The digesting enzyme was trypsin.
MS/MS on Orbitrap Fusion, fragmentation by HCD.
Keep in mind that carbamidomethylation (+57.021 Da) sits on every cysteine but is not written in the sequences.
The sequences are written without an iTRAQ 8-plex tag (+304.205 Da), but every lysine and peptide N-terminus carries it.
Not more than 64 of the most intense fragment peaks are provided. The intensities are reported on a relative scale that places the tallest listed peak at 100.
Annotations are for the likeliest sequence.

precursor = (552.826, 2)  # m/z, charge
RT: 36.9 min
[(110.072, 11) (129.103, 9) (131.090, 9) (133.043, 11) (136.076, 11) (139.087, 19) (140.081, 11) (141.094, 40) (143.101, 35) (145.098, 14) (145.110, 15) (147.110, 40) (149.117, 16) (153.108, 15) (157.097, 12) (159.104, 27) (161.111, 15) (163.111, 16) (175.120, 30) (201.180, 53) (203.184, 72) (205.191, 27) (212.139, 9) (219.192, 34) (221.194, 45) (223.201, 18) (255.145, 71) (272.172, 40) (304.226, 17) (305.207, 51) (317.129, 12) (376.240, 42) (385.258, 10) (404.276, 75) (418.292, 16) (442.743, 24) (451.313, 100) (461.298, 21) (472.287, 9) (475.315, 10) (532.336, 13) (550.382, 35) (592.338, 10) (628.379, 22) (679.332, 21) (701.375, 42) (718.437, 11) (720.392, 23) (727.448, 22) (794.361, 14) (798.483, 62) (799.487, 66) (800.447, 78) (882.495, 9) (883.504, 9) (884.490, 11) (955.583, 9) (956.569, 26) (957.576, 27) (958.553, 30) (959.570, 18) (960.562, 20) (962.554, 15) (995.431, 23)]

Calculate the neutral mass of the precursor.
1103.637 Da, where the mass equals 2 times (m/z − 1.00728).

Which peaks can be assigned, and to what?
175.120 (y1 +R), 272.172 (y2 +P), 385.258 (y3 +I), 701.375 (y6 +GMQ), 404.276 (b1 +V), 461.298 (b2 +G), 592.338 (b3 +M), 720.392 (b4 +Q), 255.145 (y2-NH3)

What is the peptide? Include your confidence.
VGMQIPR
Confidence in the match: almost certain, 99%

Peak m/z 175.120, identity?
m/z 175.120 represents y1, namely the last residue (R), charge 1+.

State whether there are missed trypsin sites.
No.

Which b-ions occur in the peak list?
b1, b2, b3 and b4.

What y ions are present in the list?
y1, y2, y3 and y6.